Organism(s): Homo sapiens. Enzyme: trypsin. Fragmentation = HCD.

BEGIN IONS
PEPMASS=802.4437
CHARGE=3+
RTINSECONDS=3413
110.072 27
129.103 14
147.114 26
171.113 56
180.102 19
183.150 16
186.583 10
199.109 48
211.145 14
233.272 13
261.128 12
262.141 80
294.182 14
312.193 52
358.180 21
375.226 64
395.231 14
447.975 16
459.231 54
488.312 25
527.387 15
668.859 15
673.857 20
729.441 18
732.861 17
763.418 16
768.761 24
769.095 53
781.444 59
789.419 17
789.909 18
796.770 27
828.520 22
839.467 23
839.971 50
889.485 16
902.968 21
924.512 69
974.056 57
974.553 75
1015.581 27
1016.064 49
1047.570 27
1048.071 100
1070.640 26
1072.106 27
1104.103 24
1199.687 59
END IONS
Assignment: TPLM[Oxidation]VAVLNNHEELVQLLLDK
Reliability: high, 99%
Alternative assignments: none
Modified residues: oxidation on M4 | Formula: C107H181N27O33S | Calculated monoisotopic mass: 2404.3036 Da | Precursor error: +2.4 ppm | Cleavages seen: 16 of 20 | Protein's organism: Homo sapiens | Order not shown by the fragments: A6-V7, L8-H11
Peak identities: 147.114 -> y1+ | 262.141 -> y2+ | 375.226 -> y3+ | 488.312 -> y4+ | 729.441 -> y6+ | 828.520 -> y7+ | 1070.640 -> y9+ | 1199.687 -> y10+ | 839.467 -> y14++ | 924.512 -> y16++ | 974.056 -> y17++ | 1047.570 -> y18++ | 1104.103 -> y19++ | 768.761 -> y20+++ | 199.109 -> b2+ | 312.193 -> b3+ | 459.231 -> b4+ | 732.861 -> b13++ | 902.968 -> b16++ | 1016.064 -> b18++ | 129.103 -> y1-H2O+ | 294.182 -> b3-H2O+ | 395.231 -> b4-CH4SO+ | 171.113 -> a2+ | 796.770 -> parent-NH3+++ | 183.150 -> int. PL-CO | 211.145 -> int. PL | 261.128 -> int. LM[Oxidation] | 358.180 -> int. PLM[Oxidation] | 110.072 -> immonium H | 769.095 -> y20+++ 13C | 974.553 -> y17++ 13C